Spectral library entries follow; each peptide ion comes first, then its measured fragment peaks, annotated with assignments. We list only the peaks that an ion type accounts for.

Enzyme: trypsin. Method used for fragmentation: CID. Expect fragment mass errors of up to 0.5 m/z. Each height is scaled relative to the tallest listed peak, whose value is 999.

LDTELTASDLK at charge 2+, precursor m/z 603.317
229.05 49 b2
459.01 47 b4
462.13 50 y4
533.20 121 y5
594.34 999 p-H2O++
634.25 108 y6
673.26 62 b6
744.24 45 b7
747.45 87 y7
977.38 117 y9
978.28 63 y9 M+1
Reliability: 98%

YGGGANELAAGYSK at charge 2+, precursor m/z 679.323
454.18 874 y4
455.16 300 y4 M+1
503.13 205 b6-NH3
508.18 999 y5-NH3
525.19 879 y5
526.17 374 y5 M+1
569.45 326 y12++
596.26 888 y6
632.14 324 b7-NH3
649.16 253 b7
670.01 648 p-H2O++
671.27 713 p-NH3++
709.33 546 y7
762.24 220 b8
816.26 252 b9-NH3
838.37 338 y8
904.28 205 b10
952.31 604 y9
953.29 447 y9 M+1
Reliability: 99%